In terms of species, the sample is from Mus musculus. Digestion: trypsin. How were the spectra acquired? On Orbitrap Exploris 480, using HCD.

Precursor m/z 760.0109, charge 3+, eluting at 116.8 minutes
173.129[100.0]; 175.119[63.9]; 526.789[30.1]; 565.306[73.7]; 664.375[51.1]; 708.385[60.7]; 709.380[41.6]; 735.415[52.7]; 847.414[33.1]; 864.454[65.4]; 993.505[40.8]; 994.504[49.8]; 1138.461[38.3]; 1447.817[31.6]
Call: SIETMHM[+15.9949]EYFEEAVNYLR
Reliability: 55%
Competing matches: SIETM[+15.9949]HMEYFEEAVNYLR - 35%
Localization is not certain.
Source protein: Acyl-coenzyme A thioesterase 2, mitochondrial (Acot2, Q9QYR9)
Position in protein: 240-257
Organism: Mus musculus
Peak identities, taking the likeliest candidate: 175.119: y1; 565.306: y4; 664.375: y5; 735.415: y6; 864.454: y7; 993.505: y8; 1138.461: b9; 847.414: y7-NH3; 173.129: a2; 994.504: y8+i